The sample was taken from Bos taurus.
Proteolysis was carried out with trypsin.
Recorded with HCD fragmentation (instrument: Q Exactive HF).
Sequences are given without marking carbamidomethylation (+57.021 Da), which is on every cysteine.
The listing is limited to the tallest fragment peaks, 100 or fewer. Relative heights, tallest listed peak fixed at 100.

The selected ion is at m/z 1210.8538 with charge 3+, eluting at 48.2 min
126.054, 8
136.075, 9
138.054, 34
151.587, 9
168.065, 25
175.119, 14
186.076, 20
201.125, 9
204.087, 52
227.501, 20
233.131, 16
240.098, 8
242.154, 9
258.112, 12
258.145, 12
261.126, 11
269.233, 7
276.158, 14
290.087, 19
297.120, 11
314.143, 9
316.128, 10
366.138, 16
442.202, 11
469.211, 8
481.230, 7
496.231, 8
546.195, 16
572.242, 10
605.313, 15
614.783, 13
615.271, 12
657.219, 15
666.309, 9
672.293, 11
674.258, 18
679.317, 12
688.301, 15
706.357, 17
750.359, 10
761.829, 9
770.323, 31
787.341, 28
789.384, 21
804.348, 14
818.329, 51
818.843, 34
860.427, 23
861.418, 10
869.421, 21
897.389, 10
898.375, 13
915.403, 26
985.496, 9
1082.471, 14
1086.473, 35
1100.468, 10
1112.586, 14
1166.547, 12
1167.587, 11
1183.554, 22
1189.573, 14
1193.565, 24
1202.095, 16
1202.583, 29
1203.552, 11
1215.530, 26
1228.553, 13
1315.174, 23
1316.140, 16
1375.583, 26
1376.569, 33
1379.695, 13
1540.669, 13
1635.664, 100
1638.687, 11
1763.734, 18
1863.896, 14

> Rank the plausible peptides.
QCEQQLQGQQFYSLEGAPYCEGCYTDTLEK
Confidence: very strong

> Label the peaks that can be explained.
276.16: y(2)
605.31: y(5)
706.36: y(6)
869.42: y(7)
1086.47: y(9)
1215.53: y(10)
1635.66: y(13)
818.33: y(13)(2+)
1763.73: y(15)
546.20: b(4)
674.26: b(5)
787.34: b(6)
915.40: b(7)
1100.47: b(9)
1228.55: b(10)
1375.58: b(11)
258.15: y(2)-H2O
657.22: b(5)-NH3
770.32: b(6)-NH3
897.39: b(7)-H2O
898.38: b(7)-NH3
1082.47: b(9)-H2O
314.14: int(QGQ)
442.20: int(QGQQ)
136.08: imm(Y)

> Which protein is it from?
Zyxin (ZYX, F6PUM3), residues 456 to 485.

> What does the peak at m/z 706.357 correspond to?
m/z 706.357 is assigned as y(6), that is, the last 6 residues (TDTLEK), charge 1+.

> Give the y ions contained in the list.
y2, y5, y6, y7, y9, y10, y13 and y15.